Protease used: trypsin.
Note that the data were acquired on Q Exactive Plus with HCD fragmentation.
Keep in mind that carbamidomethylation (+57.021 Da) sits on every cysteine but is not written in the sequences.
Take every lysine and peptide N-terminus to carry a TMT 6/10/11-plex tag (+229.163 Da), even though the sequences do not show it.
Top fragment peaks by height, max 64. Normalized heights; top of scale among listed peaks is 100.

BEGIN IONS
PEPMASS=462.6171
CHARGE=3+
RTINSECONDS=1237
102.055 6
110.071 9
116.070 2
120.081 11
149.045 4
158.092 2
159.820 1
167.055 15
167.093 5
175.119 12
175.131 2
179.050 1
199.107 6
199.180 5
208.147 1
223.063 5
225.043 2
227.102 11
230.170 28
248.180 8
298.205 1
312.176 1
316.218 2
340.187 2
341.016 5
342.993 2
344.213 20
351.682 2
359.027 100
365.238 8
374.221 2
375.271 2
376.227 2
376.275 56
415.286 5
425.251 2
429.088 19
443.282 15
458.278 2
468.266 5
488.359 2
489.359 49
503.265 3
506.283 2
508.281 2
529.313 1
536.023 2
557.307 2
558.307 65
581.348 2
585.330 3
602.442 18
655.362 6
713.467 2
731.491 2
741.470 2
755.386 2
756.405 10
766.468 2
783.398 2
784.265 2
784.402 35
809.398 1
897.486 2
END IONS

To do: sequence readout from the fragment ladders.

The precursor ion at m/z 462.6171 carries charge 3+, so its neutral mass is 1384.829 Da.

The y ions, taken from the C-terminus, build up from water plus a proton (19.018):
y1 376.275: +357.257 = K(+229.16)
y2 489.359: +113.084 = L/I
y3 602.442: +113.083 = L/I
y4 731.491: +129.049 = E
Going from the last y ion to the whole peptide (MH+): 654.35 = a gap, left open

b series | from N-terminus | start H+ (1.007):
b1 344.213: +343.206 = N with the terminal +229.16
b2 443.282: +99.069 = V
b3 558.307: +115.025 = D
b4 655.362: +97.055 = P
b5 784.402: +129.040 = E
b6 897.486: +113.084 = L/I
The gap from the last b ion to the whole peptide (MH+, less water) is 470.34, which corresponds to a mass that would fit K(+229.16) + L/I

The peptide NVDPELLK is the match, with a theoretical mass of 1384.833 Da. Note that the steps do not separate L from I.

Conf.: 99%
Peak identities: 102.055 = immonium E, 199.107 = internal PE-CO, 227.102 = internal PE, 230.170 = cleaved tag, 316.218 = a1, 340.187 = internal PEL, 344.213 = b1, 376.275 = y1, 415.286 = a2, 443.282 = b2, 489.359 = y2, 558.307 = b3, 602.442 = y3, 655.362 = b4, 731.491 = y4, 756.405 = a5, 784.402 = b5, 897.486 = b6